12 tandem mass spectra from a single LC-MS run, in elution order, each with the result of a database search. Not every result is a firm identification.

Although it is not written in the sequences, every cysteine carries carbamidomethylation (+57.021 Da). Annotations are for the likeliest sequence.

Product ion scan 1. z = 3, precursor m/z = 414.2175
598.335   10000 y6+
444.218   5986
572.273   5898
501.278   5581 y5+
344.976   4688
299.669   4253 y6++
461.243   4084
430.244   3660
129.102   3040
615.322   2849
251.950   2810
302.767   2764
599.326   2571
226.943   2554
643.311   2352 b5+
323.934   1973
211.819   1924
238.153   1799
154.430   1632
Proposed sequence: KQEQQ(deam)PTPGAR, 0.10; alternatively KQ(deam)EQQPTPGAR, 0.10; alternatively KQEQ(deam)QPTPGAR, 0.10; alternatively KQEQQPTPGAR via the M+1 peak, 0.10; alternatively another sequence or form, 0.60
Either deamidation, or the instrument picked a heavier isotope.

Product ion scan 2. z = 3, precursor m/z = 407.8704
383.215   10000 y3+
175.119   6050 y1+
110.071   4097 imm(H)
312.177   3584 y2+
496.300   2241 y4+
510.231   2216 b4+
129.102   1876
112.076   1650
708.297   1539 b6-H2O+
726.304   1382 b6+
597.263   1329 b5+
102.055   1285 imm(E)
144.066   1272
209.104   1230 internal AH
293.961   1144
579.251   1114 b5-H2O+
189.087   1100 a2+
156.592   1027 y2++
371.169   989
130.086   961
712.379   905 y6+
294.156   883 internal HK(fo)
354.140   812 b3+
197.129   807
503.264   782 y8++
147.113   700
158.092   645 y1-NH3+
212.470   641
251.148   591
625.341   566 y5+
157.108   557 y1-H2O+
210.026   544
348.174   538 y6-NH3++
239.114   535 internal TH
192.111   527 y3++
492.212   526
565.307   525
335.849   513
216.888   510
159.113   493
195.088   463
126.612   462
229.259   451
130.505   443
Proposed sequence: DTHK(fo)SEIAHR, 0.60; alternatively (fo)-DTHKSEIAHR, 0.30
These differ only in where the modification sits.

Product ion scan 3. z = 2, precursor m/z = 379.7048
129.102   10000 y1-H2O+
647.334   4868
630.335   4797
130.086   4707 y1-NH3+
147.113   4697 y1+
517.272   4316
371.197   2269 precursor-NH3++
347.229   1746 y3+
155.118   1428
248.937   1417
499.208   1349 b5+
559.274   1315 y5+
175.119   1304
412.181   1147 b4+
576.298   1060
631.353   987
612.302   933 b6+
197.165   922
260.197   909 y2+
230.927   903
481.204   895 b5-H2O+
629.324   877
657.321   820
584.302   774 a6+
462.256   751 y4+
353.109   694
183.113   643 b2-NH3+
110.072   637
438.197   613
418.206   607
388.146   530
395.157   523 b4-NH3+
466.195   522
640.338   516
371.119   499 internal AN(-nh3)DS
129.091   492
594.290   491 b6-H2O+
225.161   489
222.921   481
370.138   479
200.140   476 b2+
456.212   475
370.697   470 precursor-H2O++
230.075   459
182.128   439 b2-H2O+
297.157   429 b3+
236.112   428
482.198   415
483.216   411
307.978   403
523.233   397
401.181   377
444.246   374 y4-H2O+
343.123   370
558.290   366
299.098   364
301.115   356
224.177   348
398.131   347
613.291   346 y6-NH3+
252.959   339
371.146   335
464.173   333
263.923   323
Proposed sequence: KAN(-nh3)DSLK, 0.25; alternatively KAN(-nh3)DLSK, 0.15; alternatively another sequence or form, 0.60
The order of two neighbouring residues is in doubt.

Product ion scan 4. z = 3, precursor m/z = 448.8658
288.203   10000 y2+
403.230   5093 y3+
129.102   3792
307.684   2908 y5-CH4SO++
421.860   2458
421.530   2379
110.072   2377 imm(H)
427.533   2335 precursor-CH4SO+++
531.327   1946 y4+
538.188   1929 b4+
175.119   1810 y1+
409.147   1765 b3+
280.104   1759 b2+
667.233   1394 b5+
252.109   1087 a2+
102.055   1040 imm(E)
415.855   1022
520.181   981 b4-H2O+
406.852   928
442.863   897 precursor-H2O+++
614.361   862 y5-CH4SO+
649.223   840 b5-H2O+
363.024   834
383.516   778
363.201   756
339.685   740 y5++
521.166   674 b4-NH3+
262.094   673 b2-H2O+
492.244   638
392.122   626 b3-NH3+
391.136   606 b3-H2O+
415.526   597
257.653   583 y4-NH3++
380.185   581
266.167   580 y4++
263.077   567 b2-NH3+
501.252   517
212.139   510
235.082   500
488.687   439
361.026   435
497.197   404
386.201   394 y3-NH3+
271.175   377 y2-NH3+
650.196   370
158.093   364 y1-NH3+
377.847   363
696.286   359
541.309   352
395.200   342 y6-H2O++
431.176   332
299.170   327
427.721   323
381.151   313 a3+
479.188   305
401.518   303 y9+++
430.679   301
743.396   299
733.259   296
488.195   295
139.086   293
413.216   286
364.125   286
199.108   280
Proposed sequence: (fo)-NHEEEM(ox)KDLR, 0.90

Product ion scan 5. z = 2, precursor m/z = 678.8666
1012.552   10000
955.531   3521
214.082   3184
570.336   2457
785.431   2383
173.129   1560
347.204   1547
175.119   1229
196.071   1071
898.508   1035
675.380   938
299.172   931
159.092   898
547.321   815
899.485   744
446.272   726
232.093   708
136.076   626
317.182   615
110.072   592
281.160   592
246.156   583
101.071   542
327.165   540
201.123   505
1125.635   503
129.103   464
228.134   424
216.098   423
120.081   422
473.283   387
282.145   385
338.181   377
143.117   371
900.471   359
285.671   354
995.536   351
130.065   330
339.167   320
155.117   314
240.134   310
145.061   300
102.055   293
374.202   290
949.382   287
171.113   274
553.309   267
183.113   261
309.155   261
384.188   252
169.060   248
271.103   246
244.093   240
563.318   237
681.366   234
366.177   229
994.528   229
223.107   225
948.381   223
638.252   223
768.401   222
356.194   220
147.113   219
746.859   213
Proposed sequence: no confident match

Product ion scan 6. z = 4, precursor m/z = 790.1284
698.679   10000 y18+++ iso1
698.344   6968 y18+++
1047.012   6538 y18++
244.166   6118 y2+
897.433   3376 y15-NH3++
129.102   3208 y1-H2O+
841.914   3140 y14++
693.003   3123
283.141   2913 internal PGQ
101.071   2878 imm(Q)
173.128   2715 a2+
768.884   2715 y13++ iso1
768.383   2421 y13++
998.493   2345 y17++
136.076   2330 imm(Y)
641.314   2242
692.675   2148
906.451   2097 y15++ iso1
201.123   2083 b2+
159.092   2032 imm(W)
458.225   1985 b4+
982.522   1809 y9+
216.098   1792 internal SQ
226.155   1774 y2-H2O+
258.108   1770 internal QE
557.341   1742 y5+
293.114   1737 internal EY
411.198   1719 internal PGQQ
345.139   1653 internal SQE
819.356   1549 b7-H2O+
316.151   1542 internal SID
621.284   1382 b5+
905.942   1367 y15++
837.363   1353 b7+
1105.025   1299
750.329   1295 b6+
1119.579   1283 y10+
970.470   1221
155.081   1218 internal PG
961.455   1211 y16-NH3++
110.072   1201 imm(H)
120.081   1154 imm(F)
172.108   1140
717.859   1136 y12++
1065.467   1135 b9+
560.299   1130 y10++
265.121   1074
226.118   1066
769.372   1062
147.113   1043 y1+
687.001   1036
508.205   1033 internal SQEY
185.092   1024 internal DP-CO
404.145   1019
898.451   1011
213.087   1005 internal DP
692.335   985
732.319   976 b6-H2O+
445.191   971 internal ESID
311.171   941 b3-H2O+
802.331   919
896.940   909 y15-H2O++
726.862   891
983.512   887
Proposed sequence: LSQEYESIDPGQQFTWEHSNLE(-h2o)ANKPK, 0.45; alternatively LSQEYESIDPGQQFTWEHS(-h2o)NLEANKPK, 0.45; alternatively another sequence or form, 0.10
These differ only in where the modification sits.

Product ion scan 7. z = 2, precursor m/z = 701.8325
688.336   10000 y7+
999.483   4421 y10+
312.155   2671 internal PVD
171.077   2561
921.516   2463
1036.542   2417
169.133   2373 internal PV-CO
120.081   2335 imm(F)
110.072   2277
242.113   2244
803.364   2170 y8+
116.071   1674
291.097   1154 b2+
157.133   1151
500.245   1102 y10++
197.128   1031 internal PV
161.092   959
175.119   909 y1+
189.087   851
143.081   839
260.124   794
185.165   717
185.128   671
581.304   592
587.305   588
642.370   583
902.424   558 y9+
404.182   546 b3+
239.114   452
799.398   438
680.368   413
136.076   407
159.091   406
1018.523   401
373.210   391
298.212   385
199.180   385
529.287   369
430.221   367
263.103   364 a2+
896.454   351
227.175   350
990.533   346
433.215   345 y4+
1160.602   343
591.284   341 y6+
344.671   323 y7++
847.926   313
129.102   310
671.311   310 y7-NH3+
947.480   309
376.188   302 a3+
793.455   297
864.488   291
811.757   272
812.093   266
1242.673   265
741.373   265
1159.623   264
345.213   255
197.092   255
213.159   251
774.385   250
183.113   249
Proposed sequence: (fo)-DFLPVDPSASNGR, 0.85; alternatively another sequence or form, 0.15

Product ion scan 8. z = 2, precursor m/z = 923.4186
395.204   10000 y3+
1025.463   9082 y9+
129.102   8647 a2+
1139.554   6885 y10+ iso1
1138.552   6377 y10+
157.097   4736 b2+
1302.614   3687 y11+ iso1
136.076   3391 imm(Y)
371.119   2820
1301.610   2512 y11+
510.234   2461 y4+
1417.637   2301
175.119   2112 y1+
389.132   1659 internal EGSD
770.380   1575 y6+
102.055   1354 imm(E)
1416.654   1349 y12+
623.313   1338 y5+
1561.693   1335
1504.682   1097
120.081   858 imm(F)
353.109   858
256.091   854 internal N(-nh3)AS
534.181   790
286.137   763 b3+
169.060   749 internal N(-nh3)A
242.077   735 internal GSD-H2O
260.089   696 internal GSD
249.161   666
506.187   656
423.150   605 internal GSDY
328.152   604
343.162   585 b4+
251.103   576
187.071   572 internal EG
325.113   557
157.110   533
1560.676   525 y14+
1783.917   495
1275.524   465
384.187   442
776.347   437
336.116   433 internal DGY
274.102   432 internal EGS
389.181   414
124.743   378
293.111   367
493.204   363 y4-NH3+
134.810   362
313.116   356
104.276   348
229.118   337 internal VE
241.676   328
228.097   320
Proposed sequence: GVEGSDYIN(-nh3)ASFIDGYR, 0.35; alternatively GVEGSDYIN(-nh3)ASFLDGYR, 0.35; alternatively another sequence or form, 0.30
Leucine and isoleucine cannot be told apart here.

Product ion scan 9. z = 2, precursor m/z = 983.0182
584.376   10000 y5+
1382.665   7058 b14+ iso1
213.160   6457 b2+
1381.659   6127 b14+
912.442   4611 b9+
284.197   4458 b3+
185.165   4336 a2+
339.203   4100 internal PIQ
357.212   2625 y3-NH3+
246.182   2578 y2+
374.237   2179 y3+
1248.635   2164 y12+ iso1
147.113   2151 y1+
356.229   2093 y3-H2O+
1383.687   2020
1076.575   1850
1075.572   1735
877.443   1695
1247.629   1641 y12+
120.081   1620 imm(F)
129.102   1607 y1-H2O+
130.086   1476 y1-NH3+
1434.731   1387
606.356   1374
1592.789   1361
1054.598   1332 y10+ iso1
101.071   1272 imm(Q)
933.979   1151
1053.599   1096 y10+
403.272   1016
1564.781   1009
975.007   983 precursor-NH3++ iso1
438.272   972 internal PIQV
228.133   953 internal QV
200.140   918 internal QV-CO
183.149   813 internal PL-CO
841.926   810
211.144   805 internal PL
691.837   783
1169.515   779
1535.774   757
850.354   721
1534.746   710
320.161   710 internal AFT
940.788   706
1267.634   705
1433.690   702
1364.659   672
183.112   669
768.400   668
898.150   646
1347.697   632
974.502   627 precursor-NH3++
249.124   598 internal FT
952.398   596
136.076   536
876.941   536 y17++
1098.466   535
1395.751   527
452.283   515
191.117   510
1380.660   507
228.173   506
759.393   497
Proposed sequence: VLAFTSVGDGPLSDPIQVK and a sodium ion in place of a proton (+21.982 Da), position not fixed by the fragments, 0.90

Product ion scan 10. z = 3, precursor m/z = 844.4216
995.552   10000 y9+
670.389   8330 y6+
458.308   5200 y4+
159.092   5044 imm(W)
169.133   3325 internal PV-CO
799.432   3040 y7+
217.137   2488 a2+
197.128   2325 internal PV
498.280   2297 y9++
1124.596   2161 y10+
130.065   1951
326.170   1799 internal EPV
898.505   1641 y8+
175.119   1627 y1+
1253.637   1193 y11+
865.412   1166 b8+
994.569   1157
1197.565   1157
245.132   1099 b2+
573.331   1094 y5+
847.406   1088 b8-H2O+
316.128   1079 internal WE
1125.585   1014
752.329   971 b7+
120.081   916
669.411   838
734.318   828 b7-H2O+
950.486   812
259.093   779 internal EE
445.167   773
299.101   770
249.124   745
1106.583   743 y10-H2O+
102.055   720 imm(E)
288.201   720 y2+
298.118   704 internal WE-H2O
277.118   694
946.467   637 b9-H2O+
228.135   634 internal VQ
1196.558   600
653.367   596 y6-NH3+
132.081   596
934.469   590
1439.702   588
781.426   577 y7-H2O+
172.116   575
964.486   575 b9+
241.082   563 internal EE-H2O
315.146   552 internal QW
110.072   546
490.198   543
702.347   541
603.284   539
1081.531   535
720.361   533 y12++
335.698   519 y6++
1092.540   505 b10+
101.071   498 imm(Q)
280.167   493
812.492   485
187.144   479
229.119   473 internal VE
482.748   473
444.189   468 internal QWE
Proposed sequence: MLSATTM(ox)IVQWEEPVEPN(deam)GLIR, 0.60; alternatively M(ox)LSATTMIVQWEEPVEPN(deam)GLIR, 0.35
These differ only in where the modification sits.

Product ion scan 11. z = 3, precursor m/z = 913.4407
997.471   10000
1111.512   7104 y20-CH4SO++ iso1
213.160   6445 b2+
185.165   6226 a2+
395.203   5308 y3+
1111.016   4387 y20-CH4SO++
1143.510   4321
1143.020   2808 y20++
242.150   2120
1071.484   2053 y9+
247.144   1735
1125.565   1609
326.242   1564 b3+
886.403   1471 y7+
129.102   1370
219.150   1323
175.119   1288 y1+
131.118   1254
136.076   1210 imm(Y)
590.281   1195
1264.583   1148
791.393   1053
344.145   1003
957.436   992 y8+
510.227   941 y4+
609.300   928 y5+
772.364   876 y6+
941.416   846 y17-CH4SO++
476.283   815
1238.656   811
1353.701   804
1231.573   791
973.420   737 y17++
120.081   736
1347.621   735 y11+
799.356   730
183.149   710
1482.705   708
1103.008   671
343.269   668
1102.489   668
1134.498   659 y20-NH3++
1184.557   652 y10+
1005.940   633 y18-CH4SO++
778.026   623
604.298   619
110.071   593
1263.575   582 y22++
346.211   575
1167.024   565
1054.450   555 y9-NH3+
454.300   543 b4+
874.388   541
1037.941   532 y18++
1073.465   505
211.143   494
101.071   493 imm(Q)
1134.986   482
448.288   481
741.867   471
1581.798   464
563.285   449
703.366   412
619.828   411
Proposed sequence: VILQPLEGIM(ox)GSDYINANYVDGYR, carrying a sodium ion in place of a proton (+21.982 Da) at an undetermined site, 0.90

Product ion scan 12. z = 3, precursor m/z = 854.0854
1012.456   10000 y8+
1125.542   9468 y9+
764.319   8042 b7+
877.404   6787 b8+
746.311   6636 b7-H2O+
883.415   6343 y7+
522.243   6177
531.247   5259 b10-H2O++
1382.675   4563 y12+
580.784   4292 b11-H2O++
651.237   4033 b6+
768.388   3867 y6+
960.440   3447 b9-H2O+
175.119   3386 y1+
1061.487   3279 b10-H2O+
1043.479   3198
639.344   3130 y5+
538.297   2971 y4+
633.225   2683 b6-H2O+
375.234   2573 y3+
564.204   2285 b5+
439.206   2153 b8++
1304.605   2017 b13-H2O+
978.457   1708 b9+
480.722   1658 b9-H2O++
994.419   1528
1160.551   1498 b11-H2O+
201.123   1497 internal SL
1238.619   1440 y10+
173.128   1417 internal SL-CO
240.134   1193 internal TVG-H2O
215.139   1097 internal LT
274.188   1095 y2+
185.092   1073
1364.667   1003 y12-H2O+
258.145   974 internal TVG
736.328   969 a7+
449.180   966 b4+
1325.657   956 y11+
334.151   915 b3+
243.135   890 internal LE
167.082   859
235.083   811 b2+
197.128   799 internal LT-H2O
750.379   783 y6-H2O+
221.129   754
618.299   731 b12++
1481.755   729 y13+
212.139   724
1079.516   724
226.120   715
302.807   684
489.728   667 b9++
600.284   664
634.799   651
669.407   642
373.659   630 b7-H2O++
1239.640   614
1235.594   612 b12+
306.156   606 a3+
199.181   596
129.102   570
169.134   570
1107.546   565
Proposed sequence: HN(-nh3)VDDSLLTTVGSLLEDETYTVR, 0.70; alternatively another sequence or form, 0.30

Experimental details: The study covers Mus musculus and Rattus norvegicus. Proteins were cut into peptides with trypsin.